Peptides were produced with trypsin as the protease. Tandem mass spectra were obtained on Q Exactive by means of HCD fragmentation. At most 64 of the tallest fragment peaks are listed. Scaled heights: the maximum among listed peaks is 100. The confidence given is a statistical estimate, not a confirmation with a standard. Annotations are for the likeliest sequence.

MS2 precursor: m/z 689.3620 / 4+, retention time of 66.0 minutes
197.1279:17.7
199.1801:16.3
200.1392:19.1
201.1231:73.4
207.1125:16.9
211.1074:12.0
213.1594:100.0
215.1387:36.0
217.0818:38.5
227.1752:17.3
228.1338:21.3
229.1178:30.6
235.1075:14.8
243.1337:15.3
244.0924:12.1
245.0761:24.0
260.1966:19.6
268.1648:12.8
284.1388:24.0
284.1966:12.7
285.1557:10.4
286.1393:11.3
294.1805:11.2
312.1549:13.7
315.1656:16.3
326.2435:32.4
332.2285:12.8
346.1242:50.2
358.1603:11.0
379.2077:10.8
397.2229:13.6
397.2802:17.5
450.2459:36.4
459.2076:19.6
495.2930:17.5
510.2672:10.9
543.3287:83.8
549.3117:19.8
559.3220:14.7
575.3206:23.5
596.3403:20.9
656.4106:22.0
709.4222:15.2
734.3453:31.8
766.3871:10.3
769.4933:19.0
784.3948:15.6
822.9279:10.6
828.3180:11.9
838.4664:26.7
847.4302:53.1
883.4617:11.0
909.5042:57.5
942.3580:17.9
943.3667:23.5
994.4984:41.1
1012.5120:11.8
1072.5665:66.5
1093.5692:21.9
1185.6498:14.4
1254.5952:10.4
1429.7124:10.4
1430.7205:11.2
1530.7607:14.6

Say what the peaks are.
332.2285 -> y3 | 495.2930 -> y4 | 596.3403 -> y5 | 709.4222 -> y6 | 838.4664 -> y7 | 909.5042 -> y8 | 1072.5665 -> y9 | 1185.6498 -> y10 | 1429.7124 -> y12 | 1530.7607 -> y13 | 229.1178 -> b2 | 1012.5120 -> b9 | 211.1074 -> b2-18 | 734.3453 -> b7-18 | 847.4302 -> b8-18 | 994.4984 -> b9-18 | 1093.5692 -> b10-18 | 201.1231 -> a2 | 346.1242 -> int. TDE | 358.1603 -> int. DEI | 459.2076 -> int. ITDE | 1430.7205 -> y12 13C

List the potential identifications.
EVVTAHDIFVITDEIYAELTYGKK
Reliability: very high, 99%
Also possible: none close